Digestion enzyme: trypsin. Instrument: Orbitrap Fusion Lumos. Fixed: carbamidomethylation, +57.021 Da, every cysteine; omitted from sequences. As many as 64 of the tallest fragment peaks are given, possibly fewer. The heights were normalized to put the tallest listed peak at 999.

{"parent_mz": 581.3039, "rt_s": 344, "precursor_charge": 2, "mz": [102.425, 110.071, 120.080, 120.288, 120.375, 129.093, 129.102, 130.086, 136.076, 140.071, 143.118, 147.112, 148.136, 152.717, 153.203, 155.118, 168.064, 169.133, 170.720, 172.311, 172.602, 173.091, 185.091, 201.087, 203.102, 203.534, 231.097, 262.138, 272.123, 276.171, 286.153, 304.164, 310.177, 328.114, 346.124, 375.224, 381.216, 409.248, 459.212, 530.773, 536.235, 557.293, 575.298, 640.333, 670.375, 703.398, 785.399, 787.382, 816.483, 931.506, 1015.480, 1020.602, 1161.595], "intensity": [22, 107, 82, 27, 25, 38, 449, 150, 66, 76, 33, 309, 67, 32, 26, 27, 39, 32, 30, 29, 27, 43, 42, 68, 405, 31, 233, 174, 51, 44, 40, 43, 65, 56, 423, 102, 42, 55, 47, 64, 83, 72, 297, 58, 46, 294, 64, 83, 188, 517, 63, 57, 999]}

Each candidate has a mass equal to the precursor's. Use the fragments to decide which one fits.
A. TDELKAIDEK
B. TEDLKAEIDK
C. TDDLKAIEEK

B, which is TEDLKAEIDK.

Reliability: firm, 99%
Fragment ions:
129.102	y1-H2O
130.086	y1-NH3
147.112	y1
173.091	int. AE-CO
201.087	int. AE
203.102	a2
231.097	b2
262.138	y2
328.114	b3-H2O
346.124	b3
375.224	y3
459.212	b4
530.773	y9++
557.293	y5-H2O
575.298	y5
640.333	b6-H2O
703.398	y6
787.382	b7
816.483	y7
931.506	y8
1015.480	b9
1161.595	prec